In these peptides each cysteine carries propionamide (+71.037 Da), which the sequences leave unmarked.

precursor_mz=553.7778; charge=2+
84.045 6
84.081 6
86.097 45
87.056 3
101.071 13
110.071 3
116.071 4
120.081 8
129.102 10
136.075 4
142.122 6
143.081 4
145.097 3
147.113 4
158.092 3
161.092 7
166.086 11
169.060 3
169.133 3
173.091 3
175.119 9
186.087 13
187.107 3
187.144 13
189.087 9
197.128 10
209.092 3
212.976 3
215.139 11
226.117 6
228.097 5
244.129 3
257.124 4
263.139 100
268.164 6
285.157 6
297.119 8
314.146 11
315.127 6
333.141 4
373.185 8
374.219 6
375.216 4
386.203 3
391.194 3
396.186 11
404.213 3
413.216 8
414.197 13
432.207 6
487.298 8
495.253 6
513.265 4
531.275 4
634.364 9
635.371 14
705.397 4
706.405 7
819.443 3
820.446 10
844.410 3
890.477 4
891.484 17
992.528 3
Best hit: STGSVVGQQPF (almost certain, 99%)
Mods: none | Mass error: +0.6 ppm | Bonds covered: 7 of 10 | Protein: Delta-1-pyrroline-5-carboxylate dehydrogenase, mitochondrial (ALDH4A1, A7YWE4) | Position in protein: 510-520 | Species: Bos taurus | Precursor neutral mass: 1105.541 Da | Order not shown by the fragments: S1-T2, G3-S4, G7-Q8
Fragment assignments: y1 (166.09), y2 (263.14), y3 (391.19), b2 (189.09), b4 (333.14), b5 (432.21), b6 (531.28), b9 (844.41), y3-H2O (373.19), b3-H2O (228.10), b4-H2O (315.13), b5-H2O (414.20), b6-H2O (513.27), a2 (161.09), a5 (404.21), int. GSV-H2O (226.12), int. GSV (244.13), int. VGQ (285.16), int. GQQ (314.15), int. VGQQ (413.22), Imm-Q-NH3 (84.05), Imm-Q (101.07), Imm-F (120.08)

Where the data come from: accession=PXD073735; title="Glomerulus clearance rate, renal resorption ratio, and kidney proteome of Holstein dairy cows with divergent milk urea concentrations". Species: Bos taurus. Recorded for this sample: strain: German Holstein; material: kidney cortex and medulla; medium: total mixed ration, 15% crude protein. Proteins were proteolysed with trypsin. Instrument used: Q Exactive HF.